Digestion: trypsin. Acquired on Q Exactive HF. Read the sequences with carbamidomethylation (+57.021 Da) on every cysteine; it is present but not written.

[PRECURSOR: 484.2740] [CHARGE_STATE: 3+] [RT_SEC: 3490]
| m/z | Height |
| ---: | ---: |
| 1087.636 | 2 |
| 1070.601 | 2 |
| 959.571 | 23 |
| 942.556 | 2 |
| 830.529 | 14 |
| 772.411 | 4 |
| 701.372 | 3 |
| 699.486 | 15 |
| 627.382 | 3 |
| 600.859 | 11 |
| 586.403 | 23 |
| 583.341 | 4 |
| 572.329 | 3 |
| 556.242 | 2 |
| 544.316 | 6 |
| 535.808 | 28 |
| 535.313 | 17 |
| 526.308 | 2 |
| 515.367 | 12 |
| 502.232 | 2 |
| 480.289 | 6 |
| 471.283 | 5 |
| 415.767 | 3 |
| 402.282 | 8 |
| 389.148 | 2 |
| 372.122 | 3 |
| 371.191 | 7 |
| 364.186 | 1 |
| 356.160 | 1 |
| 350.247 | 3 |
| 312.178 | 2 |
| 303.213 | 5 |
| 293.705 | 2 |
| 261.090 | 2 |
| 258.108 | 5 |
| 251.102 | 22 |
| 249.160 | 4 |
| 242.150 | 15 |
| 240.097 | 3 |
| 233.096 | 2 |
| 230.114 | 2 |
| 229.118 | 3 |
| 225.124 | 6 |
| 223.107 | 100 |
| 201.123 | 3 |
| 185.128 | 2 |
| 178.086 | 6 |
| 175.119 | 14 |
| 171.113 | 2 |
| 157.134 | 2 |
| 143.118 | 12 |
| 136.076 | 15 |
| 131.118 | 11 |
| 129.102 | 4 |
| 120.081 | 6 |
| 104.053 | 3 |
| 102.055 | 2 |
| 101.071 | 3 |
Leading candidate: SYLQEMLALVKR
Chance of being right: 0.99
Modifications: none
Calculated mass: 1449.8014 Da
Precursor mass error: -0.8 ppm
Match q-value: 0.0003
Order not shown by the fragments: S1-Y2
Explained peaks: y1+ = 175.12 | y2+ = 303.21 | y3+ = 402.28 | y4+ = 515.37 | y5+ = 586.40 | y5++ = 293.71 | y6+ = 699.49 | y6++ = 350.25 | y7+ = 830.53 | y7++ = 415.77 | y8+ = 959.57 | y8++ = 480.29 | y9+ = 1087.64 | y9++ = 544.32 | y10++ = 600.86 | b2+ = 251.10 | b3+ = 364.19 | y8-H2O++ = 471.28 | y9-NH3+ = 1070.60 | y9-H2O++ = 535.31 | y9-NH3++ = 535.81 | a2+ = 223.11 | internal-LA-CO = 157.13 | internal-LA = 185.13 | internal-QE-CO = 230.11 | internal-EM-CO = 233.10 | internal-QE-H2O = 240.10 | internal-LQ = 242.15 | internal-QE = 258.11 | internal-EM = 261.09 | internal-LQE = 371.19 | internal-QEM = 389.15 | internal-LQEM = 502.23 | imm. Q = 101.07 | imm. E = 102.06 | imm. M = 104.05 | imm. Y = 136.08